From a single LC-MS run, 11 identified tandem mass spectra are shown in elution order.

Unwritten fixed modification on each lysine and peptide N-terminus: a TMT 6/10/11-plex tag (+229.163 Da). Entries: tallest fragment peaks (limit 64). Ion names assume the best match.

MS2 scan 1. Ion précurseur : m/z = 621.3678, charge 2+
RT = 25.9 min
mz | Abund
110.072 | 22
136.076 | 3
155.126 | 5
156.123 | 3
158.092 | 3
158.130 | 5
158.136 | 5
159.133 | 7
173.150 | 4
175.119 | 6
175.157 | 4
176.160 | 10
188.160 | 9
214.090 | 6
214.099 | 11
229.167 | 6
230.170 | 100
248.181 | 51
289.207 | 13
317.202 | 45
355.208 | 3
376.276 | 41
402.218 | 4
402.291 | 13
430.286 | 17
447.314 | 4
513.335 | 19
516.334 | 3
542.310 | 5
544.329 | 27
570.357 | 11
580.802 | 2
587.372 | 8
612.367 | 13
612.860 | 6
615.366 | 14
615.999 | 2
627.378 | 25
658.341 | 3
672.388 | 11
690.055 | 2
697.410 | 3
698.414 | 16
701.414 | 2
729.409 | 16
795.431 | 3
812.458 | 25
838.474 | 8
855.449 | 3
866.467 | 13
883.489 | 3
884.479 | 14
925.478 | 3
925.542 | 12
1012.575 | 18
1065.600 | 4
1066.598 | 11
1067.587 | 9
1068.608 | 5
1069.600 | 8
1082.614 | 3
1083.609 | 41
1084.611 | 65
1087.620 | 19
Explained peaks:
immonium H: 110.072
tag ion: 230.170
a1: 289.207
b1: 317.202
y1: 376.276
a2: 402.291
b2: 430.286
y2: 513.335
a3: 516.334
b3: 544.329
y3: 570.357
a4: 587.372
precursor-18^2: 612.367
precursor-17^2: 612.860
b4: 615.366
y4: 627.378
b5: 672.388
y5: 698.414
a6: 701.414
b6: 729.409
y6-17: 795.431
y6: 812.458
a7: 838.474
b7: 866.467
y7: 925.542
Proposed sequence: SINAGGHK, probability 99%
Monoisotopic mass: 1240.7294 Da
Precursor mass error: -6.7 ppm
Explained intensity: 56%
Bond coverage: 7 of 7

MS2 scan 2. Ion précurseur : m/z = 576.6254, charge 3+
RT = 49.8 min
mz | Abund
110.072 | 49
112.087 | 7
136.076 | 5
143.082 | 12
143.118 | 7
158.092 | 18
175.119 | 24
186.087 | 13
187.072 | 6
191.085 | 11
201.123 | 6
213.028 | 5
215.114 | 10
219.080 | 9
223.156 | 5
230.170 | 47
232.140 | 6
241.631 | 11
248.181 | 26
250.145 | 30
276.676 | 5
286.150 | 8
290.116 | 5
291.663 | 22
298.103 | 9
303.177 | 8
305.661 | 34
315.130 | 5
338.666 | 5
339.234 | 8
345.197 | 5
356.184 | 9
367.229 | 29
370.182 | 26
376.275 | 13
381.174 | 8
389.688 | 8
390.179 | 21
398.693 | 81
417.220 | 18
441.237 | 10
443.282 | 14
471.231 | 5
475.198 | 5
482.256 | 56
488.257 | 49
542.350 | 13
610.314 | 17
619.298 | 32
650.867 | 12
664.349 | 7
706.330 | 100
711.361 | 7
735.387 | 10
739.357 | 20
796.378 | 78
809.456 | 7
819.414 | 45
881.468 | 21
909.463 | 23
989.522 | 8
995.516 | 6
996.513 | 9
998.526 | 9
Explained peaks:
immonium H: 110.072
immonium R-17: 112.087
y1-17: 158.092
y1: 175.119
internal-AN: 186.087
internal-EG: 187.072
internal-SM-28: 191.085
internal-LS: 201.123
y2-17: 215.114
internal-SM: 219.080
tag ion: 230.170
y2: 232.140
b2^2: 241.631
y3-17: 286.150
internal-SMA: 290.116
y3: 303.177
b3^2: 305.661
internal-QEG: 315.130
a1: 339.234
b1: 367.229
b4^2: 370.182
b5-18^2: 389.688
b5-17^2: 390.179
b5^2: 398.693
y4: 417.220
y5-17: 471.231
b2: 482.256
y5: 488.257
b3: 610.314
y6: 619.298
y7: 706.330
a4: 711.361
b4: 739.357
b5: 796.378
y8: 819.414
a6: 881.468
b6: 909.463
y10: 989.522
Proposed sequence: HDQEGLLSMANAGR, probability 99%
Monoisotopic mass: 1726.8624 Da
Precursor mass error: -4.6 ppm
Explained intensity: 78%
Bond coverage: 13 of 13
Protein: Peptidyl-prolyl cis-trans isomerase D (PPID, F7DFM9)

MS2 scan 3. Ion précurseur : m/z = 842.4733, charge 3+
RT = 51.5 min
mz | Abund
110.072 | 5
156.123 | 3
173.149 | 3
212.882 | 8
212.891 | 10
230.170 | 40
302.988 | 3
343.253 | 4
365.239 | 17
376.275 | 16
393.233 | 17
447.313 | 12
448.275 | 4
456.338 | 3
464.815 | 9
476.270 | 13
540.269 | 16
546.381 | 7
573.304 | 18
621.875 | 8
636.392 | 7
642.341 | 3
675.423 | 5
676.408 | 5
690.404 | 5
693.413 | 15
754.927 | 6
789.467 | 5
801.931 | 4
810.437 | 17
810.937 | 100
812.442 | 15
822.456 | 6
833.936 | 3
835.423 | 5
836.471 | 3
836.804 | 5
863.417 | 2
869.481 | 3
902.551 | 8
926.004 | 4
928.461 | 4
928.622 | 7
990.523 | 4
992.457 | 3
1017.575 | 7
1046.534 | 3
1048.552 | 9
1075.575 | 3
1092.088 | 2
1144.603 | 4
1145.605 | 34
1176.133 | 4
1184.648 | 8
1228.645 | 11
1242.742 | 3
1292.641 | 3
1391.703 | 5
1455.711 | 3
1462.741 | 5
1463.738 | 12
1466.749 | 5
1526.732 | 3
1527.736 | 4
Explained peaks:
immonium H: 110.072
tag ion: 230.170
b1: 343.253
y1: 376.275
y2: 447.313
b2: 456.338
b4^2: 464.815
y3: 546.381
b7^2: 621.875
y9^2: 642.341
y4: 675.423
b8^2: 690.404
b9^2: 754.927
y5: 789.467
b10^2: 812.442
precursor-18^3: 836.471
precursor-17^3: 836.804
y6: 902.551
b12^2: 926.004
b4: 928.622
b13^2: 990.523
y7: 1017.575
b15^2: 1075.575
y15^2: 1092.088
b7: 1242.742
Proposed sequence: IIKDGEQHEDLNEVAK, probability 99%
Monoisotopic mass: 2524.4106 Da
Precursor mass error: -4.9 ppm
Explained intensity: 32%
Bond coverage: 12 of 15
Further peaks fit a co-eluting peptide: YM(ox)PPEEGPYK, 2+, precursor 842.93. Ions: b2 540.269, y3 636.392, y4 693.413, y5 822.456, b5 863.417, b6 992.457, y7 1048.552, y8 1145.605, y9 1292.641

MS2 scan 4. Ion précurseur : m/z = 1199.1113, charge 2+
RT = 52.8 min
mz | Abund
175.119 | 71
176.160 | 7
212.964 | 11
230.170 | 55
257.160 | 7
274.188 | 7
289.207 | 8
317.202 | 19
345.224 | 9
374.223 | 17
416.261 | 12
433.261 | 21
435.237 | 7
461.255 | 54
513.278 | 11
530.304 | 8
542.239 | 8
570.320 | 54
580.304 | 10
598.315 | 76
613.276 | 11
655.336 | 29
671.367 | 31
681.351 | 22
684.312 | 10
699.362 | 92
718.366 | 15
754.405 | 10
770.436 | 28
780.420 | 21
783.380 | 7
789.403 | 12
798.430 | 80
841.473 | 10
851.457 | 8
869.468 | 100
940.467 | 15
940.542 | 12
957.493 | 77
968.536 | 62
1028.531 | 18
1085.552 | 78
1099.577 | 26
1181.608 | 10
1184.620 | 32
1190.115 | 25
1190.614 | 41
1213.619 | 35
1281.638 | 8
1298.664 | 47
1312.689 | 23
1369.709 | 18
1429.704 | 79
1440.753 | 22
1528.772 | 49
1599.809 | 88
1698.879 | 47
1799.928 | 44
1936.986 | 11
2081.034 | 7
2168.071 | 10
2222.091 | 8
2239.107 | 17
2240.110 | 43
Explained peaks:
y1: 175.119
tag ion: 230.170
y2-17: 257.160
y2: 274.188
a1: 289.207
b1: 317.202
y3: 345.224
b2: 374.223
y4: 416.261
a3: 433.261
b3: 461.255
y5-17: 513.278
y5: 530.304
internal-PAAGMN: 542.239
a4: 570.320
b4-18: 580.304
b4: 598.315
a5: 671.367
b5-18: 681.351
b5: 699.362
y7: 718.366
a6: 770.436
b6-18: 780.420
y8: 789.403
b6: 798.430
a7: 841.473
b7-18: 851.457
b7: 869.468
y10-17: 940.467
a8: 940.542
y10: 957.493
b8: 968.536
y11: 1028.531
y12: 1085.552
b9: 1099.577
y13: 1184.620
precursor-18^2: 1190.115
precursor-17^2: 1190.614
b10: 1213.619
y14-17: 1281.638
y14: 1298.664
b11: 1312.689
b12: 1369.709
y15: 1429.704
b13: 1440.753
y16: 1528.772
y17: 1599.809
y18: 1698.879
y19: 1799.928
y20: 1936.986
y22: 2081.034
Proposed sequence: SGSHTVAVMNVGAPAAGMNAAVR, probability 99%
Monoisotopic mass: 2396.2256 Da
Precursor mass error: -7.3 ppm
Explained intensity: 91%
Bond coverage: 20 of 22
Protein: ATP-dependent 6-phosphofructokinase, muscle type (PFKM, Q867C9)

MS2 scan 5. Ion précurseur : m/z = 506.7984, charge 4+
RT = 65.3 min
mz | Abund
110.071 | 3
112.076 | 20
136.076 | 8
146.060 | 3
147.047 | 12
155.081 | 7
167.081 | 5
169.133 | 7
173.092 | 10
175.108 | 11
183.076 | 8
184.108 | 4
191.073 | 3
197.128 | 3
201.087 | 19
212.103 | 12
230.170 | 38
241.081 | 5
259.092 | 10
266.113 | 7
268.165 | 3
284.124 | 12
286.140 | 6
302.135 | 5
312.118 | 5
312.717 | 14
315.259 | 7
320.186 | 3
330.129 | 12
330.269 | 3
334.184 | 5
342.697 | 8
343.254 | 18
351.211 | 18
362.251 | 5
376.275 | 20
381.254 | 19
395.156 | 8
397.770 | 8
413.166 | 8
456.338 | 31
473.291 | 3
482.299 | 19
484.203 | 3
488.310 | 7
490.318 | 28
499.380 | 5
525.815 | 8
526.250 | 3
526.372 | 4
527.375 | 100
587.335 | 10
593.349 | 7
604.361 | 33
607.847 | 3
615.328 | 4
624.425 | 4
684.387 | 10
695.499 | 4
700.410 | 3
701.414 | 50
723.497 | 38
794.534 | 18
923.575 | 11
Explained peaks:
internal-AT-18: 155.081
internal-PV-28: 169.133
internal-AT: 173.092
internal-AE-18: 183.076
internal-PN-28: 184.108
internal-PV: 197.128
internal-AE: 201.087
internal-PN: 212.103
tag ion: 230.170
internal-EE-18: 241.081
internal-EE: 259.092
internal-APV: 268.165
internal-EAT-18: 284.124
internal-EAT: 302.135
internal-AEE-18: 312.118
a1: 315.259
internal-AEE: 330.129
y4-17^2: 342.697
b1: 343.254
y4^2: 351.211
y1: 376.275
internal-IAPV: 381.254
b2: 456.338
y2-17: 473.291
y2: 490.318
a3: 499.380
internal-PVAEE: 526.250
b3: 527.375
y3-17: 587.335
y3: 604.361
b4: 624.425
y4-17: 684.387
a5: 695.499
y4: 701.414
b5: 723.497
b6: 794.534
b7: 923.575
Proposed sequence: LIAPVAEEATVPNNK, probability 99%
Monoisotopic mass: 2023.1719 Da
Precursor mass error: -3.7 ppm
Explained intensity: 76%
Bond coverage: 11 of 14
Protein: L-lactate dehydrogenase (LDHB, A0A3Q2LJK9)

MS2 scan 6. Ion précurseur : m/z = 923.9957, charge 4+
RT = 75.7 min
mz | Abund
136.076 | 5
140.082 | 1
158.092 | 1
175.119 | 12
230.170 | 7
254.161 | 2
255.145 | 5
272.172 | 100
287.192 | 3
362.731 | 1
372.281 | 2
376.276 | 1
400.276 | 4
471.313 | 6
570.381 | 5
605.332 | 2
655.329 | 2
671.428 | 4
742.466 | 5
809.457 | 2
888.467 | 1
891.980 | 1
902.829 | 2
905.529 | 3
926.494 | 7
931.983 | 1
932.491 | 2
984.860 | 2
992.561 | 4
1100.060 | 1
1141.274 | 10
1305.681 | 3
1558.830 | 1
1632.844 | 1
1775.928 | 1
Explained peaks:
immonium Y: 136.076
y1-17: 158.092
y1: 175.119
tag ion: 230.170
y2-18: 254.161
y2-17: 255.145
y2: 272.172
b1: 287.192
a2: 372.281
b2: 400.276
b3: 471.313
b4: 570.381
internal-PSLLED: 655.329
b5: 671.428
b6: 742.466
b19^3: 809.457
b7: 905.529
y8: 926.494
y14-18^2: 932.491
b8: 992.561
b28^3: 1141.274
b14: 1558.830
Proposed sequence: GIAVTAYSPLGSPDRPWAKPEDPSLLEDPR, probability 90%
Monoisotopic mass: 3691.9616 Da
Precursor mass error: -2.1 ppm
Explained intensity: 91%
Bond coverage: 13 of 29

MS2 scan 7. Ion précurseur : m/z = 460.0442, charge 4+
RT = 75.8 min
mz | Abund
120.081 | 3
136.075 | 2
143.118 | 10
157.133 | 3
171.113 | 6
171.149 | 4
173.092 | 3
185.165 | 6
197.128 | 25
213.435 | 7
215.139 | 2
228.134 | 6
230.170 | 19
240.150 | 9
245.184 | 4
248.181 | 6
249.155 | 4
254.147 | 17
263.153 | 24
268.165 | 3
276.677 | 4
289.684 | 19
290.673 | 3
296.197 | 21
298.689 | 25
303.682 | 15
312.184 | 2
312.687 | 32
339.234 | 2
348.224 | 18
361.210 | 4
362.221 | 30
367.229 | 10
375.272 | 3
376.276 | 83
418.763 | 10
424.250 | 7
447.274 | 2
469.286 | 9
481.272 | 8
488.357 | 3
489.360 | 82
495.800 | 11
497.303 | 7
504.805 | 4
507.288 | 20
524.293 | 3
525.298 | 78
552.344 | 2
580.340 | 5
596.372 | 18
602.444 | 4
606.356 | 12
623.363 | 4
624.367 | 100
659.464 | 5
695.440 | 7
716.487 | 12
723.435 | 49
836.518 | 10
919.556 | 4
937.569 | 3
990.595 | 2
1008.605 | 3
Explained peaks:
internal-LG-28: 143.118
internal-LG: 171.113
internal-TA: 173.092
internal-LT-18: 197.128
internal-LT: 215.139
internal-LGG: 228.134
tag ion: 230.170
y2^2: 245.184
b3-18^2: 254.147
b3^2: 263.153
b4-18^2: 303.682
b4^2: 312.687
a1: 339.234
b5^2: 362.221
b1: 367.229
y1: 376.276
b6^2: 418.763
b2: 424.250
b7^2: 469.286
y2: 489.360
b8-18^2: 495.800
a3: 497.303
b8^2: 504.805
b3-18: 507.288
b3: 525.298
b9-18^2: 552.344
a4: 596.372
y3: 602.444
b4-18: 606.356
b4: 624.367
y4: 659.464
a5: 695.440
y5: 716.487
b5: 723.435
b6: 836.518
b7-18: 919.556
b7: 937.569
b8-18: 990.595
b8: 1008.605
Proposed sequence: HGTVVLTALGGILK, probability 99%
Monoisotopic mass: 1836.1602 Da
Precursor mass error: -6.8 ppm
Explained intensity: 81%
Bond coverage: 13 of 13
Protein: Myoglobin (MB, P68082)

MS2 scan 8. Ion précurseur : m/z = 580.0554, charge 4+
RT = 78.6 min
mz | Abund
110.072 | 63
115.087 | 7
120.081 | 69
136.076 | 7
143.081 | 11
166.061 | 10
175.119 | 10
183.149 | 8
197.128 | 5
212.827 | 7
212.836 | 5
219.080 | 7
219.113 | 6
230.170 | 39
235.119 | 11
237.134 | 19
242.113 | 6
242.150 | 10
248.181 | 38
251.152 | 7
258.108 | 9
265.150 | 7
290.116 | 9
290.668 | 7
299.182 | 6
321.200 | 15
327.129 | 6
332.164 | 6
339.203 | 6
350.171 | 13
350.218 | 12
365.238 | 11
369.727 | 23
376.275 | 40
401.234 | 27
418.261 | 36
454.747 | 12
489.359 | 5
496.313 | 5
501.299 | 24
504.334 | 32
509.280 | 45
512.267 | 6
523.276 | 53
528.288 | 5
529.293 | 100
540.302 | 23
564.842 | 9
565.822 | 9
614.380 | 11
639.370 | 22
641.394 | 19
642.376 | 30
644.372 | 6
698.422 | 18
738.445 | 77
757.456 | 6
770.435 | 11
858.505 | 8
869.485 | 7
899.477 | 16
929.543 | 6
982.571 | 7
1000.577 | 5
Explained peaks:
immonium H: 110.072
internal-AA-28: 115.087
immonium F: 120.081
internal-AA: 143.081
internal-AM(ox): 219.080
internal-FA: 219.113
tag ion: 230.170
internal-PH: 235.119
internal-QL: 242.150
internal-QE: 258.108
internal-AAM(ox): 290.116
y3^2: 321.200
internal-AM(ox)L: 332.164
y4^2: 369.727
y1: 376.275
b2: 401.234
a3: 501.299
y2: 504.334
b3-17: 512.267
b3: 529.293
a4: 614.380
y3: 641.394
b4: 642.376
y4: 738.445
b5: 770.435
y5: 869.485
b6: 899.477
y6: 982.571
Proposed sequence: GNQLQEFAAM(ox)LMPHQK, probability 95%
Monoisotopic mass: 2316.2124 Da
Precursor mass error: -8.6 ppm
Explained intensity: 60%
Bond coverage: 11 of 15

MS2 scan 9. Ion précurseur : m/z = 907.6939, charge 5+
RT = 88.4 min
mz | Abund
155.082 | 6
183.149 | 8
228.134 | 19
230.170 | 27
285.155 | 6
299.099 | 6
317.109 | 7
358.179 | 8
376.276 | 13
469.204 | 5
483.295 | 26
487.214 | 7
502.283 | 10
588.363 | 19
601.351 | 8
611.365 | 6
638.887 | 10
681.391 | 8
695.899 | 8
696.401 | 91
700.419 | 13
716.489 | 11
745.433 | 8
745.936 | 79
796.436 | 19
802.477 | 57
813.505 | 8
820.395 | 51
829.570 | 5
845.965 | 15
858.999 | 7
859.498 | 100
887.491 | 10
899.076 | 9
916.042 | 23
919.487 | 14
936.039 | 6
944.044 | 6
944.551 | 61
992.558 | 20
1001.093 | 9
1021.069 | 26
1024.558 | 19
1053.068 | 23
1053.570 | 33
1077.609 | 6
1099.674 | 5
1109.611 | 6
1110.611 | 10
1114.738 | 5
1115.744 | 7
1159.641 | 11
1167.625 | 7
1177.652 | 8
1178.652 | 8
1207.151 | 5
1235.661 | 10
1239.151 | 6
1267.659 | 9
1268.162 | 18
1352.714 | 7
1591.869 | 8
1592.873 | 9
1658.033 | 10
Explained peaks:
internal-GP: 155.082
internal-IN: 228.134
tag ion: 230.170
internal-NIG: 285.155
internal-GGSD: 317.109
internal-PLM(ox): 358.179
b5^2: 483.295
b7^2: 588.363
b8^2: 638.887
y11^2: 681.391
b9^2: 696.401
b10^2: 745.936
y13^2: 796.436
b11^2: 802.477
y8: 820.395
y14^2: 845.965
b12^2: 859.498
y15-64^2: 887.491
b13^2: 916.042
y15^2: 919.487
b14-17^2: 936.039
b14^2: 944.551
y17-64^2: 992.558
b15^2: 1001.093
y18-64^2: 1021.069
y17^2: 1024.558
y18^2: 1053.068
y18^2 13C: 1053.570
y19-64^2: 1077.609
y19^2: 1109.611
y9-18: 1159.641
y9: 1177.652
y9 13C: 1178.652
y22-64^2: 1207.151
y23-64^2: 1235.661
y22^2: 1239.151
y23^2: 1267.659
y23^2 13C: 1268.162
y25^2: 1352.714
y13: 1591.869
y13 13C: 1592.873
Proposed sequence: GYTGKPITDVINIGIGGSDLGPLM(ox)VTEALKPYSSGGPR, probability 99%
Monoisotopic mass: 4533.4761 Da
Precursor mass error: -9.5 ppm
Explained intensity: 83%
Bond coverage: 20 of 37
Protein: Glucose-6-phosphate isomerase (GPI, A0A9L0SXU9)

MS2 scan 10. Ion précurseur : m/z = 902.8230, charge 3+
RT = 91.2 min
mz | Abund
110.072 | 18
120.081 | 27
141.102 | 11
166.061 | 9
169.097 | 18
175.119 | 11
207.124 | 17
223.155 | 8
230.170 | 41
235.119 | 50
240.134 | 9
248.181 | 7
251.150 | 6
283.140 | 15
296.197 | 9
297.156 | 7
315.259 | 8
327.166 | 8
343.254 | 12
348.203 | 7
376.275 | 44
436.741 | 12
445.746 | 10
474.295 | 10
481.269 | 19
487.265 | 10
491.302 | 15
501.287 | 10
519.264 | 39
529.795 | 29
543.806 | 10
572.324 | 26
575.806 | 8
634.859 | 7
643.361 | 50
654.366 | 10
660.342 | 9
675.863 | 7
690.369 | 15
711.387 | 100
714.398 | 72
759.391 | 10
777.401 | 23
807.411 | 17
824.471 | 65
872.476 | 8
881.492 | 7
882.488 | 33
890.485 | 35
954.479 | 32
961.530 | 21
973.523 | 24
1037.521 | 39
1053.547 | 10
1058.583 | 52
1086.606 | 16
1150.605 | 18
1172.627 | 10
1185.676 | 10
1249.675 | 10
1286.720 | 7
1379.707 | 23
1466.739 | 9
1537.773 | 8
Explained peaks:
immonium H: 110.072
internal-PH-28: 207.124
internal-HI-28: 223.155
tag ion: 230.170
internal-PH: 235.119
internal-HI: 251.150
a1: 315.259
b1: 343.254
internal-PHI: 348.203
y1: 376.275
b2: 474.295
y6^2: 481.269
y2: 491.302
y7^2: 529.795
y9^2: 643.361
y3: 654.366
b4: 690.369
y4: 711.387
b5-18: 759.391
b5: 777.401
y5: 824.471
b6-18: 872.476
precursor-64^3: 881.492
b6: 890.485
y6: 961.530
b7-64: 973.523
b7: 1037.521
y7: 1058.583
b8-64: 1086.606
b8: 1150.605
y8: 1172.627
b9-64: 1185.676
b9: 1249.675
b10-64: 1286.720
Proposed sequence: LMSESLM(ox)LVTALNPHIGYDK, probability 99%
Monoisotopic mass: 2705.4538 Da
Precursor mass error: -2.4 ppm
Explained intensity: 63%
Bond coverage: 17 of 19

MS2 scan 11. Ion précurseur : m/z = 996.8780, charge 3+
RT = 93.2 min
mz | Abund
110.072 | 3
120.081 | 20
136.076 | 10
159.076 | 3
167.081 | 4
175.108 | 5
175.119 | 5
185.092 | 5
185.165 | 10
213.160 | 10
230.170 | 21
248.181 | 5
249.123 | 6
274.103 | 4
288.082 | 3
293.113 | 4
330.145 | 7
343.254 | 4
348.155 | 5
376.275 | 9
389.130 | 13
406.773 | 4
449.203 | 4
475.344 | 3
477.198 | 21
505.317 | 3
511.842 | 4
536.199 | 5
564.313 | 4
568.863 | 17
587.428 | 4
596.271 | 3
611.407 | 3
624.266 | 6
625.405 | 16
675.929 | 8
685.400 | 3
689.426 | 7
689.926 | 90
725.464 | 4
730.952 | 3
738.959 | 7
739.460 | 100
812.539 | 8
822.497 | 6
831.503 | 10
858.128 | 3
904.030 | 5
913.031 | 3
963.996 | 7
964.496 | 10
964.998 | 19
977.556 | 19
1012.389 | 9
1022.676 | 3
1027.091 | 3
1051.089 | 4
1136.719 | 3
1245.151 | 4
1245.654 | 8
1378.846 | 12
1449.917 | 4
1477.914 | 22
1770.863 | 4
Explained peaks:
immonium F: 120.081
immonium Y: 136.076
internal-TG: 159.076
internal-PS-18: 167.081
y2: 175.108
internal-PS: 185.092
internal-LV-28: 185.165
internal-LV: 213.160
tag ion: 230.170
internal-FT: 249.123
internal-TGD: 274.103
internal-GDD: 288.082
internal-YE: 293.113
internal-PSY-18: 330.145
internal-PSY: 348.155
internal-TGDD: 389.130
b4^2: 406.773
internal-PSYE: 477.198
b6^2: 511.842
b7^2: 568.863
b1: 587.428
internal-PSYEF: 624.266
b8^2: 625.405
b9^2: 689.926
b10-17^2: 730.952
b10^2: 739.460
b4: 812.539
b12-18^2: 822.497
b12^2: 831.503
b13-18^2: 904.030
b13^2: 913.031
b14^2: 977.556
b6: 1022.676
b15^2: 1051.089
b7: 1136.719
b19^2: 1245.151
b19^2 13C: 1245.654
b9: 1378.846
a10: 1449.917
b10: 1477.914
Proposed sequence: KGPAPLNLEVPSYEFTGDDLVIVG, probability 99%
Monoisotopic mass: 2987.6261 Da
Precursor mass error: -4.7 ppm
Explained intensity: 79%
Bond coverage: 13 of 23

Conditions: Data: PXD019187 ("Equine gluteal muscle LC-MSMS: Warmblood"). In terms of species, the sample is from Equus caballus. Experimental condition: strain: Warmblood; material: gluteus medius muscle; mixed groups: myofibrillar myopathy and control horses in one TMT10 set; extract: RIPA buffer protein extract, tryptic peptides. enzyme=trypsin. Recorded on Q Exactive HF.